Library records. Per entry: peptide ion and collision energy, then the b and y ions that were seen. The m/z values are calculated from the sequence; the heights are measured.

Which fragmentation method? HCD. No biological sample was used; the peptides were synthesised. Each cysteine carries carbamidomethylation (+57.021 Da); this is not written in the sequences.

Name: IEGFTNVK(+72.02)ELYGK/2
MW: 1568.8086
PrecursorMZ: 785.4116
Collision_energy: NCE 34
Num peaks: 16
147.113 266 y1
204.134 681 y2
243.134 999 b2
300.155 669 b3
367.198 685 y3
480.282 387 y4
609.324 461 y5
809.440 843 y6
908.509 383 y7
961.499 65 b8
1022.552 439 y8
1090.542 64 b9
1123.599 744 y9
1270.668 124 y10
1327.689 682 y11
1456.732 126 y12

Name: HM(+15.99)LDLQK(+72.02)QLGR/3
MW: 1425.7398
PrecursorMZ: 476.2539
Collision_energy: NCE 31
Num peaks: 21
175.119 999 y1
232.140 345 y2
257.110 92 b4++
285.102 221 b2
337.203 96 y5++
345.224 466 y3
398.186 165 b3
473.283 505 y4
477.739 102 b7++
513.213 385 b4
541.769 37 b8++
598.311 71 b9++
626.297 159 b5
645.348 9 y10++
673.399 469 y5
754.355 211 b6
801.458 80 y6
914.542 4 y7
954.471 32 b7
1029.569 3 y8
1082.530 3 b8

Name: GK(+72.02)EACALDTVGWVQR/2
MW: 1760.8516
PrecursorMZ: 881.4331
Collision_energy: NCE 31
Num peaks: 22
175.119 304 y1
258.145 999 b2
303.178 180 y2
387.187 523 b3
402.246 375 y3
423.235 47 y7++
458.225 261 b4
509.729 5 b9++
537.291 8 y9++
572.809 6 y10++
588.325 193 y4
645.347 528 y5
680.814 196 b12++
689.292 4 b6
730.348 12 b13++
744.415 187 y6
752.864 34 y13++
845.463 355 y7
960.490 446 y8
1073.574 396 y9
1144.611 388 y10
1174.541 9 b11

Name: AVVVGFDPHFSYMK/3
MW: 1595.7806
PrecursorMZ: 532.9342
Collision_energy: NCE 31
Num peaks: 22
147.113 244 y1
171.113 999 b2
270.181 338 b3
278.153 110 y2
369.250 23 b4
406.692 200 y6++
441.217 48 y3
455.218 758 y7++
512.732 111 y8++
528.249 98 y4
578.793 3 b11++
586.266 54 y9++
614.776 375 y10++
664.311 184 y11++
675.317 203 y5
713.845 84 y12++
812.376 113 y6
909.429 562 y7
1024.456 83 y8
1171.524 24 y9
1228.546 143 y10
1327.614 12 y11

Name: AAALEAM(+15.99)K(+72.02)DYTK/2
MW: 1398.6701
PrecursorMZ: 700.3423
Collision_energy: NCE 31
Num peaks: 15
143.081 688 b2
147.113 511 y1
214.119 999 b3
248.160 94 y2
327.203 115 b4
411.224 171 y3
456.245 150 b5
472.723 8 y7++
526.251 260 y4
537.245 74 y8++
576.766 17 b10++
726.367 34 y5
873.402 127 y6
944.439 296 y7
1073.482 117 y8

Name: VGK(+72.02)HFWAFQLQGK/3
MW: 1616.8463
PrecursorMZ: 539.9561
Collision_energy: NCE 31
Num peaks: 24
147.113 999 y1
204.134 334 y2
223.142 48 y4++
247.640 64 b4++
332.193 60 y3
357.213 59 b3
360.706 43 y6++
414.214 176 b6++
445.277 275 y4
449.732 45 b7++
562.798 38 y9++
573.336 195 y5
631.327 58 y10++
641.341 70 b5
720.404 197 y6
731.385 99 y11++
759.896 195 y12++
791.441 238 y7
827.420 64 b6
898.457 155 b7
977.520 29 y8
1045.525 25 b8
1124.589 31 y9
1261.648 30 y10

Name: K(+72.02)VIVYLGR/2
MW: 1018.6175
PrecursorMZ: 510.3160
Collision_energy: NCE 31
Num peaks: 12
175.119 159 y1
232.140 85 y2
300.192 359 b2
345.224 47 y3
413.276 137 b3
508.288 230 y4
512.344 15 b4
607.356 377 y5
675.408 1 b5
720.440 999 y6
788.492 1 b6
819.509 166 y7

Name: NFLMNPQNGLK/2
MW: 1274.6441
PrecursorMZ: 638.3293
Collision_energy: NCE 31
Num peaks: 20
147.113 130 y1
260.197 23 y2
262.119 777 b2
280.164 9 y5++
317.218 52 y3
328.690 20 y6++
375.203 757 b3
385.711 1 y7++
431.261 220 y4
451.232 9 y8++
506.243 36 b4
507.774 6 y9++
559.320 44 y5
581.308 23 y10++
656.373 999 y6
770.416 589 y7
845.397 2 b7
901.456 737 y8
1014.540 557 y9
1016.462 1 b9